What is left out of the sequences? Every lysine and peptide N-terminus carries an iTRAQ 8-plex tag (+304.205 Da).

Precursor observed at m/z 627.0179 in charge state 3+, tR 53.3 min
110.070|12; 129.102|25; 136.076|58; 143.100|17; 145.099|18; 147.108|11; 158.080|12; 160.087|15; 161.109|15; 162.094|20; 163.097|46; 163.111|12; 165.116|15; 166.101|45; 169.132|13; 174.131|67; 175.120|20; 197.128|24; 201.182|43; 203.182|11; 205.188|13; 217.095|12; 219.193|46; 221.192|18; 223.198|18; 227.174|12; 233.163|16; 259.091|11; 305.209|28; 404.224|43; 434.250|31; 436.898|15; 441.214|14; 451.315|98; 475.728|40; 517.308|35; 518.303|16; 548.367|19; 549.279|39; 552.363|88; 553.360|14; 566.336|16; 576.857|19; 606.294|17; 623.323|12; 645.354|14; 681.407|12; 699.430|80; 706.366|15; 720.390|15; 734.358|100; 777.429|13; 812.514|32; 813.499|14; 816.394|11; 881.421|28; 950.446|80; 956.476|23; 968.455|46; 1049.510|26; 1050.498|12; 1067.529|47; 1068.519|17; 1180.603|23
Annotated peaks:
451.315	y1
552.363	y2
699.430	y3
812.514	y4
434.250	b1
549.279	b2
606.294	b3
734.358	b4
881.421	b5
968.455	b6
1067.529	b7
1180.603	b8
950.446	b6-18
1049.510	b7-18
1050.498	b7-17
706.366	a4
305.209	whole tag
Match: Q[Deamidated]DGQFSVLFTK, 0.99
Elemental formula: C72[13C]14H135N19[15N]2O25
Theoretical neutral mass: 1878.0348 Da
Explained intensity: 44%
Precursor neutral mass: 1878.032 Da
Residues the ladder does not order: none

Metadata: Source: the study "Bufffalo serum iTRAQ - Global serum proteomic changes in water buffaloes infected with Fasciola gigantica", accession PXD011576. Sample species: Bos taurus. Sample details: material: serum; extract: abundant protein depletion (ProteoMiner), tryptic peptides. The proteins had been digested by trypsin. Setup: LTQ Orbitrap, HCD.